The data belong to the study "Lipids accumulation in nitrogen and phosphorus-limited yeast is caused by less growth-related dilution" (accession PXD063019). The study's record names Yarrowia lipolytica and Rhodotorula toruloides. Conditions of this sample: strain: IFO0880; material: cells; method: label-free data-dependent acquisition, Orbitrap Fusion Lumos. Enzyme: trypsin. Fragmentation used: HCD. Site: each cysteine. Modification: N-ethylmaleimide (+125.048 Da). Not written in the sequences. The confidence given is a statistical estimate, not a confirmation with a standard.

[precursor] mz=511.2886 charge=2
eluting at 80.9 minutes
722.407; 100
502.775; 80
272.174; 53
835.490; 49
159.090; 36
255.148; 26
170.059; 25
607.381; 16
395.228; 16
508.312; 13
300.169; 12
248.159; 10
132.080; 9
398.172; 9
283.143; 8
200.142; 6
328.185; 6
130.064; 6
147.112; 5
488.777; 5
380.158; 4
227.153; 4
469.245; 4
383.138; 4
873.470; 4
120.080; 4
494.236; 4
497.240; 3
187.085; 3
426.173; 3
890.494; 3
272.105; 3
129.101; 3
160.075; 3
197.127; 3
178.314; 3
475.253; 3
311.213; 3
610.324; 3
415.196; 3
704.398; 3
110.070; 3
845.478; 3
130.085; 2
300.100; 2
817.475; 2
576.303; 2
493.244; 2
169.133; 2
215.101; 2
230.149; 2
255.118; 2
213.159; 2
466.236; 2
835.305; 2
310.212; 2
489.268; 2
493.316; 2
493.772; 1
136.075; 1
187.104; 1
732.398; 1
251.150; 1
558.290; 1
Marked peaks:
m/z 147.112: y1+ +K
m/z 248.159: y2+ +T
m/z 395.228: y3+ +F
m/z 508.312: y4+ +L
m/z 607.381: y5+ +V
m/z 722.407: y6+ +D
m/z 835.490: y7+ +L
m/z 300.169: b2+ +WL
m/z 415.196: b3+ +D
m/z 129.101: y1-H2O+
m/z 130.085: y1-NH3+
m/z 230.149: y2-H2O+
m/z 704.398: y6-H2O+
m/z 817.475: y7-H2O+
m/z 272.174: a2+
m/z 502.775: parent-NH3++
m/z 213.159: internal VL
m/z 215.101: internal DV
m/z 328.185: internal LDV
m/z 475.253: internal DVLF
m/z 120.080: immonium F
m/z 159.090: immonium W
Best candidate: WLDVLFTK, probability 99%
PTMs: none | Elemental formula: C51H76N10O12 | Residues whose order the peaks leave open: none